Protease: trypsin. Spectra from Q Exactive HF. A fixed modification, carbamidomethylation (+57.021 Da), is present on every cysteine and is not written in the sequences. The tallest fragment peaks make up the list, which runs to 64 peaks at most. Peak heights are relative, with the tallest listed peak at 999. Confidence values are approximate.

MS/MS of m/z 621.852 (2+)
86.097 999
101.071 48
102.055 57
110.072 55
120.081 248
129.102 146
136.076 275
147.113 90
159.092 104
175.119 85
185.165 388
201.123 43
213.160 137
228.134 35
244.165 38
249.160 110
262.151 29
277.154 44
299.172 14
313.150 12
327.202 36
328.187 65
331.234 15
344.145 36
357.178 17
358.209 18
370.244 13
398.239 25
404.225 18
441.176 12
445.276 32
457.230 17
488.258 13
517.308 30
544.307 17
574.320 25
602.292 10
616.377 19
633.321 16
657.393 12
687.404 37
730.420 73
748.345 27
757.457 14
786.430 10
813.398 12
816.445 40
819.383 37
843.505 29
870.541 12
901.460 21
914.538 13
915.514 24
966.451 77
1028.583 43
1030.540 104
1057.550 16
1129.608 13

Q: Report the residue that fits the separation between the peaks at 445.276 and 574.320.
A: The spacing of 129.044 matches glutamate (E), whose residue mass is 129.043.

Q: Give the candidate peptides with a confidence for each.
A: IVDVEIENLAK (secure)

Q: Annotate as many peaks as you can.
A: {"147.11": "y1", "331.23": "y3", "445.28": "y4", "574.32": "y5", "687.40": "y6", "816.45": "y7", "915.51": "y8", "1030.54": "y9", "1129.61": "y10", "213.16": "b2", "328.19": "b3", "129.10": "y1-H2O", "201.12": "y2-NH3", "185.17": "a2", "228.13": "int NL", "299.17": "int NLA", "344.15": "int DVE", "357.18": "int IEN", "457.23": "int DVEI", "86.10": "Imm-L/I", "102.06": "Imm-E"}

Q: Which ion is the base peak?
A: The ion at m/z 86.097 is Imm-L/I, corresponding to the immonium ion of leucine or isoleucine.